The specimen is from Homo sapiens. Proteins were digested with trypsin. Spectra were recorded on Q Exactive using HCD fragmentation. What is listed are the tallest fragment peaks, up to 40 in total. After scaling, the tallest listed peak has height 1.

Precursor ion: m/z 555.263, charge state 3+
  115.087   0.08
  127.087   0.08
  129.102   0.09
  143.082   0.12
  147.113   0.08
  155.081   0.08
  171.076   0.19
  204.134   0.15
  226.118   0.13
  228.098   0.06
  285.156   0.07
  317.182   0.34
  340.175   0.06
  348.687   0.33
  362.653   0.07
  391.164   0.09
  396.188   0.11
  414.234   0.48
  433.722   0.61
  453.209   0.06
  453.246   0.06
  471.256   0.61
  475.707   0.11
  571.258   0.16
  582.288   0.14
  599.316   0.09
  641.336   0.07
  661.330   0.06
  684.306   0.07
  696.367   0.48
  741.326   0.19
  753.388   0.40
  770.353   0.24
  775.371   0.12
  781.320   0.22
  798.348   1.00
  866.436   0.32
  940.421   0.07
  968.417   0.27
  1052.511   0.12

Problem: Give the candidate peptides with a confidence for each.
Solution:
1. NGERGGP(+15.99)GGP(+15.99)GPQGPP(+15.99)GK, 0.90

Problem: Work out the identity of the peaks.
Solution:
- 127.087: int GP-CO
- 129.102: y1-H2O
- 143.082: int GP(+15.99)-CO
- 147.113: y1
- 155.081: int GP
- 171.076: int GP(+15.99)
- 204.134: y2
- 226.118: int PQ
- 228.098: int GGP(+15.99)
- 317.182: y3
- 340.175: y7-NH3²⁺
- 348.687: y7²⁺
- 362.653: b8-NH3²⁺
- 391.164: b9-NH3²⁺
- 396.188: int P(+15.99)GPQ
- 414.234: y4
- 433.722: y9²⁺
- 453.209: int P(+15.99)GPQG
- 471.256: y5
- 475.707: b11-H2O²⁺
- 571.258: b6
- 582.288: y6-NH3
- 599.316: y6
- 684.306: b7
- 696.367: y7
- 741.326: b8
- 753.388: y8
- 770.353: a9
- 775.371: y17²⁺
- 781.320: b9-NH3
- 798.348: b9
- 866.436: y9
- 940.421: a11
- 968.417: b11

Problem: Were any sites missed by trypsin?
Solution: The sequence shows 1: after R4.

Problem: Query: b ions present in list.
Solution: b6, b7, b8, b9 and b11.